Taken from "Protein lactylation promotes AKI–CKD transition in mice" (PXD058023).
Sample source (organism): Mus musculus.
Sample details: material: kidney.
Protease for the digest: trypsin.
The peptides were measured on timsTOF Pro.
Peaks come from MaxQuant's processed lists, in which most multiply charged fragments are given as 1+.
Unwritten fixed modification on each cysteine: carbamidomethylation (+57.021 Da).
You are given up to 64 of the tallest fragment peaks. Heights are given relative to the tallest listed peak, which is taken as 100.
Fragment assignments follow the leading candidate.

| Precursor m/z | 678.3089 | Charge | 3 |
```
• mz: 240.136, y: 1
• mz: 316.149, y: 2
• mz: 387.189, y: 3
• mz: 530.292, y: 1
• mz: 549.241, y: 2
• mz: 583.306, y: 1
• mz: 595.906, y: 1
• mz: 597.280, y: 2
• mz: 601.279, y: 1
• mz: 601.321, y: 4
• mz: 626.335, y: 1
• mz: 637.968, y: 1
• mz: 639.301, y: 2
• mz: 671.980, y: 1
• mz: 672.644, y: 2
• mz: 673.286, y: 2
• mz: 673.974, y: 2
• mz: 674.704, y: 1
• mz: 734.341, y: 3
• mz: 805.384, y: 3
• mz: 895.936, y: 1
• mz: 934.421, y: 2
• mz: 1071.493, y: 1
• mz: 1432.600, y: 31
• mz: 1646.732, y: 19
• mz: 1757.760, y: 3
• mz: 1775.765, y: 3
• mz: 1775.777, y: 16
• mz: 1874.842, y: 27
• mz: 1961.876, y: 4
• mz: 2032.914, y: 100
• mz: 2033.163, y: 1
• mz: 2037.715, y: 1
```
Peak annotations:
597.28	y4
734.34	y5
805.38	y6
934.42	y7
1432.60	y11
1646.73	y12
1775.77	y13
1874.84	y14
1961.88	y15
387.19	b4
601.32	b5
1757.76	y13-H2O
240.14	b3-H2O
583.31	b5-H2O
2032.91	precursor
316.15	internal-SVE
Suggested sequence: ASVEK(+86.04)GDYYEAHQMYR
Confidence: high
Molecular formula: C89H129N23O30S
Monoisotopic mass: 2031.8996 Da
Error: +2.6 ppm
Bond coverage: 9 of 15
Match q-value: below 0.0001
Observed mass: 2031.905 Da